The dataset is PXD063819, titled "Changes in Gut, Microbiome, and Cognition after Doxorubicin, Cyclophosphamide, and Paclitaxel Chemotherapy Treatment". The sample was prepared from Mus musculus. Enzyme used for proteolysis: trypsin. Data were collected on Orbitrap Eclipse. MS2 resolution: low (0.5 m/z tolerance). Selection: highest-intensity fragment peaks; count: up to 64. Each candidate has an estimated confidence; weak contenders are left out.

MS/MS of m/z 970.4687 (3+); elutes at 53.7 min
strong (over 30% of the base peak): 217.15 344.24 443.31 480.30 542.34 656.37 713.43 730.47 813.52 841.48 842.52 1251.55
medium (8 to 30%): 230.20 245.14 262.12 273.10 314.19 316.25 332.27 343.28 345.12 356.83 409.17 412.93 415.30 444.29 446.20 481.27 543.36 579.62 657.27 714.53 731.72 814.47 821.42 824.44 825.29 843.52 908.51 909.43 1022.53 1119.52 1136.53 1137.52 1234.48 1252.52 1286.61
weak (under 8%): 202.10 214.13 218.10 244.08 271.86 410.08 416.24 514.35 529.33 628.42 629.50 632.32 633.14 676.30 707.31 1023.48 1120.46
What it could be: {"[+229.1629]-NVVNGQPFSNWWDNNSNQVAFSR": "99%"}
Chemical formula: C126[13C]4H186N37[15N]O39; Precursor error: -0.0 ppm; Share of listed intensity explained: 74%; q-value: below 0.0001; Observed mass: 2908.384 Da; Residues whose order the peaks leave open: P7-N10, Q18-V19, S22-R23
Peak labels: 244.08: y2-H2O, 245.14: y2-NH3, 262.12: y2, 271.86: b3 2+, 316.25: a1, 344.24: b1, 409.17: y3, 410.08: y3 M+1, 415.30: a2, 443.31: b2, 444.29: b2 M+1, 480.30: y4, 481.27: y4 M+1, 514.35: a3, 542.34: b3, 543.36: b3 M+1, 628.42: a4, 656.37: b4, 657.27: b4 M+1, 707.31: y6, 713.43: b5, 714.53: b5 M+1, 813.52: a6, 821.42: y7, 824.44: b6-NH3, 825.29: b6-NH3 M+1, 841.48: b6, 842.52: b6 M+1, 908.51: y8, 909.43: y8 M+1, 1022.53: y9, 1023.48: y9 M+1, 1119.52: y10-NH3, 1120.46: y10-NH3 M+1, 1136.53: y10, 1137.52: y10 M+1, 1234.48: y21 2+ or y11-NH3, 1251.55: y11, 1252.52: y11 M+1, 1286.61: b10